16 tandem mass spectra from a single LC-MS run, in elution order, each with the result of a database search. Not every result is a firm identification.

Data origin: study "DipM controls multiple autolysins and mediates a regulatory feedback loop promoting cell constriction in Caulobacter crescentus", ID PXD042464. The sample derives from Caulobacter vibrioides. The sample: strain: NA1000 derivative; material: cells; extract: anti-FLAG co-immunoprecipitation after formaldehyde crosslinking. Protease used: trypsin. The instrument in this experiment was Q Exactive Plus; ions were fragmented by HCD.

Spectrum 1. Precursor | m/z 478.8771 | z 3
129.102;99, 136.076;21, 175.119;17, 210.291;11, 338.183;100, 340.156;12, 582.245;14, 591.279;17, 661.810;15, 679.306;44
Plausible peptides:
- TKYDM(+15.99)TPEDYR [90%]
Calculated monoisotopic mass: 1433.6133 Da; Explained intensity: 60%; Neutral mass: 1433.609 Da
Peak assignments: imm. Y at 136.08, y1 at 175.12, y2 at 338.18, y5^2 at 340.16, b5-CH4SO at 591.28, y5 at 679.31

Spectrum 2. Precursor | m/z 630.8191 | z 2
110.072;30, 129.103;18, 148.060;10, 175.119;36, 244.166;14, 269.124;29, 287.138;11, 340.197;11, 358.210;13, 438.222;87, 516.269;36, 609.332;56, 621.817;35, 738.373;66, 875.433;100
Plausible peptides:
- AGTGVHESFTVR [99%]
Calculated monoisotopic mass: 1259.6258 Da; Explained intensity: 90%; Neutral mass: 1259.624 Da
Peak assignments: imm. H at 110.07, y1 at 175.12, b4-H2O at 269.12, b4 at 287.14, y3-NH3 at 358.21, y7^2 at 438.22, y9^2 at 516.27, y5 at 609.33, prec-H2O^2 at 621.82, y6 at 738.37, y7 at 875.43

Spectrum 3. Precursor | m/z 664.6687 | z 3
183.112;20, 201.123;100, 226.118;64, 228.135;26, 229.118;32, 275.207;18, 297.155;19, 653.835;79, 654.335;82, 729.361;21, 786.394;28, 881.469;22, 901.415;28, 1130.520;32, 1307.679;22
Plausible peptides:
- EVVQETPQAEDGVTYAKK [60%]
- something unlisted [40%]
Neutral mass: 1990.984 Da
Peak assignments: a2 at 201.12, int PQ at 226.12, int VQ at 228.14, b2 at 229.12, y2 at 275.21, int PQA at 297.16, y12^2 at 653.84, y12^2 iso1 at 654.34, y8 at 881.47

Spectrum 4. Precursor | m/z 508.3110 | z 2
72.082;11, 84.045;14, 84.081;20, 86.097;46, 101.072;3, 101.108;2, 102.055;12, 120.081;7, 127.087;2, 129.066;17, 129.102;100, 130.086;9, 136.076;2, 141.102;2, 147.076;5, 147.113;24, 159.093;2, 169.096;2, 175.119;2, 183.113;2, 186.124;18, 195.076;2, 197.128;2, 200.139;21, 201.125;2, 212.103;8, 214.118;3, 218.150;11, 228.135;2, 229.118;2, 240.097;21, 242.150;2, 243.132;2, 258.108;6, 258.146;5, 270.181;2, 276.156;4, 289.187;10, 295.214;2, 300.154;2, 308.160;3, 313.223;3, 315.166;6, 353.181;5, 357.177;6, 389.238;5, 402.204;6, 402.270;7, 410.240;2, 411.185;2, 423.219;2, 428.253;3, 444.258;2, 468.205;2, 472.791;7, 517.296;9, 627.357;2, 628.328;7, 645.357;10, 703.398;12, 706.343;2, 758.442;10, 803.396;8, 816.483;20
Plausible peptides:
- AKINSLLEK [99%]
Calculated monoisotopic mass: 1014.6073 Da; Explained intensity: 58%; Neutral mass: 1014.607 Da
Peak assignments: imm. E-H2O at 84.05, imm. K-NH3 at 84.08, imm. L/I at 86.10, imm. K at 101.11, imm. E at 102.06, y1-H2O at 129.10, y1-NH3 at 130.09, y1 at 147.11, b2-NH3 at 183.11, b2 at 200.14, y2-H2O at 258.15, y2 at 276.16, b3-H2O at 295.21, b3 at 313.22, int INS at 315.17, y3 at 389.24, b4-NH3 at 410.24, int INSL at 428.25, y8^2 at 472.79, y6 at 703.40, y7 at 816.48
Likely interfering peptide: EQLQDLAAK, 2+, precursor 508.27. Ions: y2 at 218.15, b2 at 258.11, y3 at 289.19, y4 at 402.27, y5 at 517.30, y6 at 645.36, y7 at 758.44

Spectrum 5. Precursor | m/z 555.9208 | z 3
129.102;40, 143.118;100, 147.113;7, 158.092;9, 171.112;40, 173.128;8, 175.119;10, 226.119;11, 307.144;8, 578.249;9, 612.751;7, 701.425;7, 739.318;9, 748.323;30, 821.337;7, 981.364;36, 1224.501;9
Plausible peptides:
- AVASLDKC(+57.02)ENGWC(+57.02)R [90%]
Calculated monoisotopic mass: 1664.7399 Da; Explained intensity: 77%; Neutral mass: 1664.741 Da
Peak assignments: a2 at 143.12, y1-NH3 at 158.09, b2 at 171.11, y1 at 175.12, y4 at 578.25, y9^2 at 612.75, y12-H2O^2 at 739.32, y12^2 at 748.32, y6 at 821.34, y7 at 981.36, y9 at 1224.50

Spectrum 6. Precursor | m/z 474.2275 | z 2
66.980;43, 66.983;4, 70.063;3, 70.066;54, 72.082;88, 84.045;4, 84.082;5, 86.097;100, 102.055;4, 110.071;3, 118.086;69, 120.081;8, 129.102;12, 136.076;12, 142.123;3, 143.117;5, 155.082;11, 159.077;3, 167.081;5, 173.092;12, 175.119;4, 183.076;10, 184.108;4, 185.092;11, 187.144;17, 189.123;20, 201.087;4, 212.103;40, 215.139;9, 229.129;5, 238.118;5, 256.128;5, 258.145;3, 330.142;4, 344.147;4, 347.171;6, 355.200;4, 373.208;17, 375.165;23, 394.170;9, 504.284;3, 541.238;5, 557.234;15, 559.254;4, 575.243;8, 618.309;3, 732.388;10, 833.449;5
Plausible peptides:
- EAPNYPSAV [98%]
Calculated monoisotopic mass: 946.4396 Da; Explained intensity: 61%; Neutral mass: 946.440 Da
Peak assignments: imm. P at 70.07, imm. V at 72.08, imm. E-H2O at 84.05, a1 at 102.06, y1 at 118.09, imm. Y at 136.08, int SA at 159.08, int PS-H2O at 167.08, a2 at 173.09, b2-H2O at 183.08, int PN-CO at 184.11, int PS at 185.09, y2 at 189.12, b2 at 201.09, int PN at 212.10, int PSA-H2O at 238.12, int PSA at 256.13, y3-H2O at 258.15, y4-H2O at 355.20, y4 at 373.21, int PNY at 375.17, b4-H2O at 394.17, b5-H2O at 557.23, int PNYPS at 559.25, b5 at 575.24

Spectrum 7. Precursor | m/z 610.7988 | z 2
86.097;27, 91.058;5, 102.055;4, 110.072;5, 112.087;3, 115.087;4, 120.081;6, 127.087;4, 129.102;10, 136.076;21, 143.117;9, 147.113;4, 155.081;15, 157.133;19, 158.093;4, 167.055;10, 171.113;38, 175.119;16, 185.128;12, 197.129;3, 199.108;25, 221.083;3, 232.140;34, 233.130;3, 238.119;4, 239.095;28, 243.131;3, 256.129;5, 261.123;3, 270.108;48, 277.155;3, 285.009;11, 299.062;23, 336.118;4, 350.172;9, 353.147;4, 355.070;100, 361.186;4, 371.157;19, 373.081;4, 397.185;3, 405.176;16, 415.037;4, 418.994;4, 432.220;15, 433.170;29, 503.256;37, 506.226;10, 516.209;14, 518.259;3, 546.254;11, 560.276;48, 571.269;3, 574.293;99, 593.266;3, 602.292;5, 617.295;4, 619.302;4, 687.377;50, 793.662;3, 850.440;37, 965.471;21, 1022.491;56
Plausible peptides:
- TPGDYIAAAEGR [99%]
Calculated monoisotopic mass: 1219.5833 Da; Explained intensity: 71%; Neutral mass: 1219.583 Da
Peak assignments: imm. L/I at 86.10, imm. E at 102.06, imm. R-NH3 at 112.09, int PG-CO at 127.09, imm. Y at 136.08, int PG at 155.08, int IA-CO at 157.13, y1-NH3 at 158.09, a2 at 171.11, y1 at 175.12, int IA at 185.13, b2 at 199.11, y2 at 232.14, b3-H2O at 238.12, b3 at 256.13, int PGD at 270.11, int YI at 277.16, int GDY at 336.12, b4-H2O at 353.15, y3 at 361.19, b4 at 371.16, y4 at 432.22, int PGDY at 433.17, y5 at 503.26, b5-H2O at 516.21, int PGDYI at 546.25, y11^2 at 560.28, y6 at 574.29, prec-NH3^2 at 602.29, int PGDYIA at 617.30, y7 at 687.38, y8 at 850.44, y9 at 965.47, y10 at 1022.49

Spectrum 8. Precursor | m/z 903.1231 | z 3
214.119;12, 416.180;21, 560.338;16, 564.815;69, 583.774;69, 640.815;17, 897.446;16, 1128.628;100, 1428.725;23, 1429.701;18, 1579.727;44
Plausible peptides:
- AAASDVKDAAHEIANDPDVKEAGTAIK [60%]
- something unlisted [40%]
Neutral mass: 2706.347 Da
Peak assignments: b3 at 214.12, b5 at 416.18, y6 at 560.34, y11^2 at 564.82, b12^2 at 583.77, prec-NH3^3 at 897.45, y11 at 1128.63, y14 at 1428.73, b16 at 1579.73

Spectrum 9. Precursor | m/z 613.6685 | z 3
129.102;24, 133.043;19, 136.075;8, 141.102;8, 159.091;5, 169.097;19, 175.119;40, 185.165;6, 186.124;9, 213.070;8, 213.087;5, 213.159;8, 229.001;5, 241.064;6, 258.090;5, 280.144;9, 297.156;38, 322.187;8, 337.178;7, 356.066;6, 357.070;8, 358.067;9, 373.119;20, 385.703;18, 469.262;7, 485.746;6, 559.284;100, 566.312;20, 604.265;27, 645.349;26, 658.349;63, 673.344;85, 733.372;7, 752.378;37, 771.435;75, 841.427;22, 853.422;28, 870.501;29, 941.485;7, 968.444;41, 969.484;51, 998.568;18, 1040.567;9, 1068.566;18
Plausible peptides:
- GRVTAGMPAQVIVPTGER [90%]
Calculated monoisotopic mass: 1837.9833 Da; Explained intensity: 70%; Neutral mass: 1837.984 Da
Peak assignments: int PA-CO at 141.10, int PA at 169.10, y1 at 175.12, int VI-CO at 185.17, int VI at 213.16, y5^2 at 280.14, int PAQ at 297.16, b7^2 at 337.18, b8^2 at 385.70, y5 at 559.28, a7 at 645.35, y6 at 658.35, b7 at 673.34, b8-H2O at 752.38, y7 at 771.44, b9 at 841.43, y8 at 870.50, b10 at 969.48, y9 at 998.57, a11 at 1040.57, b11 at 1068.57

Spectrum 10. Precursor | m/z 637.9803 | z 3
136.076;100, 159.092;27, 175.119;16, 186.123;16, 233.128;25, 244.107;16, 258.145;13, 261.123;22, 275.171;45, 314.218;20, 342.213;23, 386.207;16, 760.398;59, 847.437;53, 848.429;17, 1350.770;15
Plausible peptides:
- GKGVPYEGNYSGWLEQK [90%]
Calculated monoisotopic mass: 1910.9163 Da; Explained intensity: 90%; Neutral mass: 1910.919 Da
Peak assignments: imm. Y at 136.08, imm. W at 159.09, b2 at 186.12, int PY-CO at 233.13, int GW at 244.11, y2-NH3 at 258.15, int PY at 261.12, y2 at 275.17, a4 at 314.22, b4 at 342.21, y3-H2O at 386.21, y6 at 760.40, y7 at 847.44

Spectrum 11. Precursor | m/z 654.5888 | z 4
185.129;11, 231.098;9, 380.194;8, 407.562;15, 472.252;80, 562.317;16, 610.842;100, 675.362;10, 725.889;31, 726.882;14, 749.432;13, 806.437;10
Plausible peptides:
- AILEHIEETETEPPLLGRDPAER [90%]
Calculated monoisotopic mass: 2614.3239 Da; Explained intensity: 91%; Neutral mass: 2614.326 Da
Peak assignments: b2 at 185.13, int ET at 231.10, int LEH at 380.19, y11^3 at 407.56, y4 at 472.25, y10^2 at 562.32, y11^2 at 610.84, y12^2 at 675.36, y13^2 at 725.89, b7 at 806.44

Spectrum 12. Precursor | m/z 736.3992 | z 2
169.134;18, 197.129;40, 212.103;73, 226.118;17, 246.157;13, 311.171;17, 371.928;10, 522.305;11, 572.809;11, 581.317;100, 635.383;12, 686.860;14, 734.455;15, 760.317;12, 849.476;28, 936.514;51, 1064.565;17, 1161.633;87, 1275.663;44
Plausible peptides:
- VPNPQSDVLYLAR [99%]
Calculated monoisotopic mass: 1470.7831 Da; Explained intensity: 96%; Neutral mass: 1470.784 Da
Peak assignments: a2 at 169.13, b2 at 197.13, int PN at 212.10, int PQ at 226.12, y2 at 246.16, b3 at 311.17, y4 at 522.31, y10-NH3^2 at 572.81, y10^2 at 581.32, y5 at 635.38, y12^2 at 686.86, y6 at 734.46, y7 at 849.48, y8 at 936.51, y9 at 1064.57, y10 at 1161.63, y11 at 1275.66

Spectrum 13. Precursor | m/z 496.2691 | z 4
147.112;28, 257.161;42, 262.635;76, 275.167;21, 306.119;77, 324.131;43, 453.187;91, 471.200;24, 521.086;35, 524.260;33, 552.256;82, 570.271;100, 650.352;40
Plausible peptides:
- EGHFVLSSGLHSPVFLQK [90%]
Calculated monoisotopic mass: 1981.0421 Da; Explained intensity: 79%; Neutral mass: 1981.047 Da
Peak assignments: y1 at 147.11, y2-H2O at 257.16, y2 at 275.17, b3-H2O at 306.12, b3 at 324.13, b4-H2O at 453.19, b4 at 471.20, b5-H2O at 552.26, b5 at 570.27, y12^2 at 650.35

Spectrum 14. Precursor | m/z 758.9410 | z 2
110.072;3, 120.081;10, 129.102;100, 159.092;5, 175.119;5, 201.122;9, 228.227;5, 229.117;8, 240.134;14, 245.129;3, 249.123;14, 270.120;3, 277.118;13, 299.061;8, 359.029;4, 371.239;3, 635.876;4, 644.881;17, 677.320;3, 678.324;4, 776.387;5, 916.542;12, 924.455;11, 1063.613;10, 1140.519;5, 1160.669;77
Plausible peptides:
- VEKPFSEITIVVR [90%]
Calculated monoisotopic mass: 1515.8661 Da; Explained intensity: 44%; Neutral mass: 1515.867 Da
Peak assignments: imm. F at 120.08, y1 at 175.12, a2 at 201.12, b2 at 229.12, int PF at 245.13, y11-H2O^2 at 635.88, y11^2 at 644.88, y8 at 916.54, y9 at 1063.61, y10 at 1160.67

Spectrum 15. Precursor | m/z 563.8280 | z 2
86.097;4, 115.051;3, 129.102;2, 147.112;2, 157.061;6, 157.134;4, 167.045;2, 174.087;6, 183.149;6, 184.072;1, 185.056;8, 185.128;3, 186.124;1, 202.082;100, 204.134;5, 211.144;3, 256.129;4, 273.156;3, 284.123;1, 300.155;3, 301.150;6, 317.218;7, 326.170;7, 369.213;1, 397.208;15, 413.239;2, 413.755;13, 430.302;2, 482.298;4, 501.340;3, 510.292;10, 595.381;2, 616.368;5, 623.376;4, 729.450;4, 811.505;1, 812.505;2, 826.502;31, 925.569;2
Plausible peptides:
- SNVPLDAILGK [99%]
Calculated monoisotopic mass: 1125.6394 Da; Explained intensity: 91%; Neutral mass: 1125.641 Da
Peak assignments: imm. L/I at 86.10, y1-H2O at 129.10, y1 at 147.11, int AI-CO at 157.13, a2 at 174.09, int PL-CO at 183.15, b2-H2O at 184.07, b2-NH3 at 185.06, int AI at 185.13, y2-H2O at 186.12, b2 at 202.08, y2 at 204.13, int PL at 211.14, a3 at 273.16, b3-NH3 at 284.12, int LDA at 300.16, b3 at 301.15, y3 at 317.22, int PLD at 326.17, int PLDA at 397.21, int LDAI at 413.24, y8^2 at 413.76, y4 at 430.30, y5 at 501.34, int PLDAI at 510.29, y6 at 616.37, int PLDAIL at 623.38, y7 at 729.45, y8 at 826.50, y9 at 925.57

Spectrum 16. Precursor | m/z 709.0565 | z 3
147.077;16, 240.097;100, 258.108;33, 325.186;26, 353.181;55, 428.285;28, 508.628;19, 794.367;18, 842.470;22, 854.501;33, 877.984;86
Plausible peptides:
- EQIASASLDDLKAAVANPLAK [90%]
Calculated monoisotopic mass: 2124.1426 Da; Explained intensity: 88%; Neutral mass: 2124.148 Da
Peak assignments: b2-H2O at 240.10, b2 at 258.11, int NPL at 325.19, b3-H2O at 353.18, y4 at 428.29, y17^2 at 842.47, y9 at 854.50, y18^2 at 877.98